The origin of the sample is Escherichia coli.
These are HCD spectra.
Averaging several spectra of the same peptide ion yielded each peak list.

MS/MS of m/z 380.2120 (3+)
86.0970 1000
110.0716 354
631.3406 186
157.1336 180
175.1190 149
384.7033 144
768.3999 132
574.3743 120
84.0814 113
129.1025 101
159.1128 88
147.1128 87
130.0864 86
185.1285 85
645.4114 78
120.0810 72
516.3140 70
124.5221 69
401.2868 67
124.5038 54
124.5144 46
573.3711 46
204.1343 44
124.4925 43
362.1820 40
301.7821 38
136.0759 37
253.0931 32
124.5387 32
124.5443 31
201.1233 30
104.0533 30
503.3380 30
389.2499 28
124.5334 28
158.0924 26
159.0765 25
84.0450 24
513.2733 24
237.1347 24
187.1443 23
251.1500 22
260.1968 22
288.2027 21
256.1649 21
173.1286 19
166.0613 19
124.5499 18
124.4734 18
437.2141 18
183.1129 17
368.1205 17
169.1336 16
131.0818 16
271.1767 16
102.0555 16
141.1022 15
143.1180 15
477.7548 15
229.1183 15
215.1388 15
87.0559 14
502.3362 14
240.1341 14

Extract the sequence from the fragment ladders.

Since the precursor at m/z 380.2120 has charge 3+, its neutral mass is 1137.614 Da.

y series (read from the C-terminus; start 19.018, water plus a proton):
y1 175.1190: +156.1012 = R
y2 288.2027: +113.0837 = L/I
y3 401.2868: +113.0841 = L/I
y4 516.3140: +115.0272 = D
y5 631.3406: +115.0266 = D
y6 768.3999: +137.0593 = H
Remaining mass between the last y ion and MH+: 370.22 = unidentified residues

These singly charged ions give only part of the sequence: (370.22 Da)HDDLLR. L stands for leucine or isoleucine, which have the same mass.

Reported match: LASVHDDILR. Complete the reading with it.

LASV weighs 370.222, for the gap of 370.22.
Whole peptide: calculated 1137.614 Da, measured 1137.614.

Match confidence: 99%
Peak assignments: 175.1190 y1, 288.2027 y2, 401.2868 y3, 516.3140 y4, 631.3406 y5, 768.3999 y6, 384.7033 y6++, 477.7548 y8++, 513.2733 y9++, 185.1285 b2, 158.0924 y1-NH3, 271.1767 y2-NH3, 157.1336 a2, 131.0818 AS-CO internal, 159.0765 AS internal, 201.1233 DI-CO internal, 229.1183 DI internal, 237.1347 VH internal, 253.0931 HD internal, 368.1205 HDD internal, 86.0970 L/I immonium, 110.0716 H immonium